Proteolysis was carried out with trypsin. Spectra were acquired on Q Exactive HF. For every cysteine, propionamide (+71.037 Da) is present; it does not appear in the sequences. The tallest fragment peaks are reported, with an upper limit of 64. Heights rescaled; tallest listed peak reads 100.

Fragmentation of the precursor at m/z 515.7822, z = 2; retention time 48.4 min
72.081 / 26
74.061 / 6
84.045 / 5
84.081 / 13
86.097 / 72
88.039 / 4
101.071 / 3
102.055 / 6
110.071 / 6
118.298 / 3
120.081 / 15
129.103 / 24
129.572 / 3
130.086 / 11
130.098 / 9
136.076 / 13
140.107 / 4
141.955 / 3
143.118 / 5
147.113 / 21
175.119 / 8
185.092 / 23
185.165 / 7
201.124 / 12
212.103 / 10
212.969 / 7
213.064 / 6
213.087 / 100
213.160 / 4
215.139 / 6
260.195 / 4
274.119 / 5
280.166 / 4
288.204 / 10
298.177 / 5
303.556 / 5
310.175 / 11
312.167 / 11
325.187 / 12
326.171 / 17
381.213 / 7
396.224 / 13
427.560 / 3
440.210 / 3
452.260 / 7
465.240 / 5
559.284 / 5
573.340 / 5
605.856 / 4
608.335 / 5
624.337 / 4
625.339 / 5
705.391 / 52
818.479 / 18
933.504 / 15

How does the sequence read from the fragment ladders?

The precursor, m/z 515.7822 with charge state 2+, has neutral mass 1029.550 Da.

y ladder, read from the C-terminal end, beginning with water plus a proton (19.018):
y1 147.113: +128.095 = K
y2 310.175: +163.062 = Y
y3 381.213: +71.038 = A
y5 608.335: +227.122 = a gap, perhaps A + R, or L/I + N, or Q + V
y6 705.391: +97.056 = P
y7 818.479: +113.088 = L/I
y8 933.504: +115.025 = D
Last y ion to whole peptide (MH+): 97.05 = P

b series from the N-terminal end, starting value H+ (1.007):
b2 213.087: +212.080 = a gap, perhaps D + P
b3 326.171: +113.084 = L/I

Combined: PDLP<227.122>AYK. These steps give only the mass of each gap. L = Leu or Ile.

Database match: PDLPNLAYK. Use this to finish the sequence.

Gap 227.122 -> NL (227.127)
Total: 1029.549 Da calculated, 1029.550 Da from the precursor.

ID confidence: secure
Peak identities: 84.081 K-NH3 immonium | 86.097 L/I immonium | 88.039 D immonium | 129.103 y1-H2O+ | 130.086 y1-NH3+ | 136.076 Y immonium | 147.113 y1+ | 185.092 a2+ | 212.103 PN internal | 213.087 b2+ | 298.177 a3+ | 310.175 y2+ | 325.187 LPN internal | 326.171 b3+ | 381.213 y3+ | 396.224 PNLA internal | 559.284 PNLAY internal | 608.335 y5+ | 705.391 y6+ | 818.479 y7+ | 933.504 y8+